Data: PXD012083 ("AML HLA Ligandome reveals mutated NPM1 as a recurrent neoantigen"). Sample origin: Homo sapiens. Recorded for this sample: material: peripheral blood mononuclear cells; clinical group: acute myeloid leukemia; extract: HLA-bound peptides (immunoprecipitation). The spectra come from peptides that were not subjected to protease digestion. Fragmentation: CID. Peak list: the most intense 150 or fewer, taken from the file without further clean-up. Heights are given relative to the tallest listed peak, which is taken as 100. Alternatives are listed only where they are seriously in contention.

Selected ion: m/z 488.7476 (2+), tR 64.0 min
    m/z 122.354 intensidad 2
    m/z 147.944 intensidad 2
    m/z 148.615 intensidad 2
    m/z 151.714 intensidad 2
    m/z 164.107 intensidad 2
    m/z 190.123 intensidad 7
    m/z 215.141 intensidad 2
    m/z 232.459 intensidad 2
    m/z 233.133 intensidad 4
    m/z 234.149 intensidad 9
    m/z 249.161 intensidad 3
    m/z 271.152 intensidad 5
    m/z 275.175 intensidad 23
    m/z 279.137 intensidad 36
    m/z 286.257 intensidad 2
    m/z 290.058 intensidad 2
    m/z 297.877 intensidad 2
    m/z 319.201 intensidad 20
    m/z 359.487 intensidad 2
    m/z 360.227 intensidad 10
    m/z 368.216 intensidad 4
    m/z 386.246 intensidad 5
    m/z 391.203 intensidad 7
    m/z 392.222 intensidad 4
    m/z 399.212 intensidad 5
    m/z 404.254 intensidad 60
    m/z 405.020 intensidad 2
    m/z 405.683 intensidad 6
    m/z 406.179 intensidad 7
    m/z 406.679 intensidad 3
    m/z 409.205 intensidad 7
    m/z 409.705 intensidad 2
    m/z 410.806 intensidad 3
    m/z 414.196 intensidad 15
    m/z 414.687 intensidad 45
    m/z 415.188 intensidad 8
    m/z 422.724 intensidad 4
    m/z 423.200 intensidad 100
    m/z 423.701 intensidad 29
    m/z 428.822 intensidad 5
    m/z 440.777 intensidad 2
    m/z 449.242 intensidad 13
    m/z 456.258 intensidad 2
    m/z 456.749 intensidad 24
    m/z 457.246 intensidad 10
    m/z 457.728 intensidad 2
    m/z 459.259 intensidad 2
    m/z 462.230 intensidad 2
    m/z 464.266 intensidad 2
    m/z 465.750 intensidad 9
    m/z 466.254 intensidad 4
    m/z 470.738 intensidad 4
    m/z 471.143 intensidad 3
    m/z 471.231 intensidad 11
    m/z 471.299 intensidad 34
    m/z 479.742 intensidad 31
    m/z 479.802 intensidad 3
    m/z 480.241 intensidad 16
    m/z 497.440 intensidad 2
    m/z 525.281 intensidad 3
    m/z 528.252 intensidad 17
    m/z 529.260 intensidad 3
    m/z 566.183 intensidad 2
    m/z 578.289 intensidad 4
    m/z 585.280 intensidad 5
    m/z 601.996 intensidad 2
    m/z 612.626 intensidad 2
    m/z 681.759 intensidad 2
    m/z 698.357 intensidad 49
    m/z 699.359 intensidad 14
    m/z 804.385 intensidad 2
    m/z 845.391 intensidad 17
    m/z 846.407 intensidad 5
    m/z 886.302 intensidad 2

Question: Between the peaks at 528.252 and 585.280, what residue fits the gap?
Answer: The peaks are 57.028 apart, matching glycine (G) with residue mass 57.021.

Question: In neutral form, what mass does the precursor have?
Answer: Subtract 1.00728 from the m/z and multiply the result by 2: 975.481 Da.

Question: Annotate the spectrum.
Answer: y2-CH4SO 215.141 | b2 271.152 | y2 279.137 | y3 392.222 | b3 399.212 | b7-H2O 2+ 414.196 | b7-NH3 2+ 414.687 | b7-NH3 2+ isotope 415.188 | y7-H2O 2+ 422.724 | b7 2+ 423.200 | b7 2+ isotope 423.701 | y4 449.242 | precursor-CH4SO 2+ 456.749 | precursor-CH4SO 2+ isotope 457.246 | internal RQEG 471.231 | precursor-H2O 2+ 479.742 | precursor-H2O 2+ isotope 480.241 | b4 528.252 | b4 isotope 529.260 | y5 578.289 | b5 585.280 | b6 698.357 | b6 isotope 699.359 | b7 845.391

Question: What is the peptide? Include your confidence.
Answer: NRQEGLM(ox)I
Chance of being right: 99%

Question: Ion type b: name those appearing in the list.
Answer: b2, b3, b4, b5, b6 and b7.

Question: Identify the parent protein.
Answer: Pleckstrin (PLEK, P08567), residues 173 to 180.

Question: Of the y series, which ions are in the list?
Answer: y2, y3, y4 and y5.